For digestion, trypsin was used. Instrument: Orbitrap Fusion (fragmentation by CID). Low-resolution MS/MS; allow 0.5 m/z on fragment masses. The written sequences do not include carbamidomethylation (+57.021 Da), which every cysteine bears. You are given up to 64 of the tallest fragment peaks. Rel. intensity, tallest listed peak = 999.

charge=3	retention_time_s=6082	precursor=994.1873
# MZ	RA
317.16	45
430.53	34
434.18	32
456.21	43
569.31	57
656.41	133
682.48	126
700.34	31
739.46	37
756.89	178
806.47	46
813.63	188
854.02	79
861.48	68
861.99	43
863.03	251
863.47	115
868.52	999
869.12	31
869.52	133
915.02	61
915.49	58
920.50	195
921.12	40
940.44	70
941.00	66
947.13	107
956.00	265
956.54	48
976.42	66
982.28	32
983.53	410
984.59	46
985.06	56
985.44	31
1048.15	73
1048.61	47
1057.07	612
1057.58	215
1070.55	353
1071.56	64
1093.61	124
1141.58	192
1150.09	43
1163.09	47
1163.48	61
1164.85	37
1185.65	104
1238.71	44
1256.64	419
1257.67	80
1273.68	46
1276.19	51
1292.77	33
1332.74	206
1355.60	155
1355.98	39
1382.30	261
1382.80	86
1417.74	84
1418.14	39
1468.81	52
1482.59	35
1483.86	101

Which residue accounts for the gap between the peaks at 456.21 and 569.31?
The residue matching the gap of 113.10 is leucine or isoleucine (L/I), residue mass 113.08.

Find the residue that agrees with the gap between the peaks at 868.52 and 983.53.
The residue mass of aspartate (D) is 115.03, which matches the gap of 115.01.

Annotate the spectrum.
317.16 y(3); 656.41 y(6); 868.52 y(8); 983.53 y(9); 1070.55 y(10); 1141.58 y(11); 1256.64 y(12); 1355.60 y(13); 1468.81 y(14); 1150.09 y(23)^2; 456.21 b(4); 569.31 b(5); 682.48 b(6); 739.46 b(7); 1093.61 b(11); 1292.77 b(13); 756.89 b(15)^2; 813.63 b(16)^2; 863.03 b(17)^2; 920.50 b(18)^2; 956.00 b(19)^2; 1057.07 b(21)^2; 1163.09 b(23)^2; 1276.19 b(25)^2; 1382.30 b(27)^2; 1417.74 b(28)^2; 985.06 y(19)-H2O^2; 854.02 b(17)-H2O^2; 947.13 b(19)-H2O^2; 1048.15 b(21)-H2O^2; 1332.74 b(26)^2 or b(14)-NH3; 984.59 y(9)+i; 1071.56 y(10)+i; 1257.67 y(12)+i

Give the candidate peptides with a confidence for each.
RGEILIGGPTVAQGYLVDASDPDPEIVAK, probability 0.99